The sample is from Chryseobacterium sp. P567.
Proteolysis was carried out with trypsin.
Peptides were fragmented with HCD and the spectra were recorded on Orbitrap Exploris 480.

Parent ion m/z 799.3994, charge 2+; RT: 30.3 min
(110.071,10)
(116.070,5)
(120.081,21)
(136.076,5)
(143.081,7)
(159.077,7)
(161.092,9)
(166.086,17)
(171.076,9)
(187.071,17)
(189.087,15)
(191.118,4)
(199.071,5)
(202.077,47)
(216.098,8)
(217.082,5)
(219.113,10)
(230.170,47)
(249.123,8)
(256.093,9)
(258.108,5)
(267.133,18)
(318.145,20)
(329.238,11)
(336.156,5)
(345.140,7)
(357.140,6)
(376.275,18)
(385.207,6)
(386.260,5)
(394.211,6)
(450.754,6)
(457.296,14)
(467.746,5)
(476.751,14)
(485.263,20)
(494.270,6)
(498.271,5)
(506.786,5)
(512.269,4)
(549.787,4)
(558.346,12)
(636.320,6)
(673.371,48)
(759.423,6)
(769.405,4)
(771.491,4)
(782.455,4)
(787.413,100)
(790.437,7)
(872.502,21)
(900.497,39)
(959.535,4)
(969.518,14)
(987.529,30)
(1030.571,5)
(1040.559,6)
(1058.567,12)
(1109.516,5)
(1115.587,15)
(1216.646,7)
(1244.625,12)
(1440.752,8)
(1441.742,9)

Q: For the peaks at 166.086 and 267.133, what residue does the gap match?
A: Peak-to-peak difference 101.047; matches threonine (T), residue mass 101.048.

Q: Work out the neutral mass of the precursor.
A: Mass (neutral) 1596.784 Da, computed as (m/z − 1.00728) × 2.

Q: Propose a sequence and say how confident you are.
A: (+229.16)-VGATDNISAGESTF
Assignment confidence: high, 99%

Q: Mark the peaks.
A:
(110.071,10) [?]
(116.070,5) [?]
(120.081,21) [Imm-F]
(136.076,5) [?]
(143.081,7) [?]
(159.077,7) [int SA]
(161.092,9) [int ST-CO]
(166.086,17) [y1+]
(171.076,9) [int ST-H2O]
(187.071,17) [int GE]
(189.087,15) [int ST]
(191.118,4) [?]
(199.071,5) [int TD-H2O]
(202.077,47) [?]
(216.098,8) [int SAG]
(217.082,5) [int TD]
(219.113,10) [?]
(230.170,47) [cleaved tag]
(249.123,8) [y2-H2O+]
(256.093,9) [?]
(258.108,5) [int AGE]
(267.133,18) [y2+]
(318.145,20) [?]
(329.238,11) [b1+]
(336.156,5) [y3-H2O+]
(345.140,7) [int GATD]
(357.140,6) [?]
(376.275,18) [?]
(385.207,6) [?]
(386.260,5) [b2+]
(394.211,6) [?]
(450.754,6) [?]
(457.296,14) [b3+]
(467.746,5) [?]
(476.751,14) [?]
(485.263,20) [?]
(494.270,6) [?]
(498.271,5) [?]
(506.786,5) [?]
(512.269,4) [?]
(549.787,4) [?]
(558.346,12) [b4+]
(636.320,6) [?]
(673.371,48) [b5+]
(759.423,6) [a6+]
(769.405,4) [b6-H2O+]
(771.491,4) [?]
(782.455,4) [?]
(787.413,100) [b6+]
(790.437,7) [?]
(872.502,21) [a7+]
(900.497,39) [b7+]
(959.535,4) [a8+]
(969.518,14) [b8-H2O+]
(987.529,30) [b8+]
(1030.571,5) [a9+]
(1040.559,6) [b9-H2O+]
(1058.567,12) [b9+]
(1109.516,5) [?]
(1115.587,15) [b10+]
(1216.646,7) [?]
(1244.625,12) [b11+]
(1440.752,8) [?]
(1441.742,9) [?]

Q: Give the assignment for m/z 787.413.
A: Ion: b6+. m/z: 787.413. Corresponds to the first 6 residues (VGATDN), charge 1+.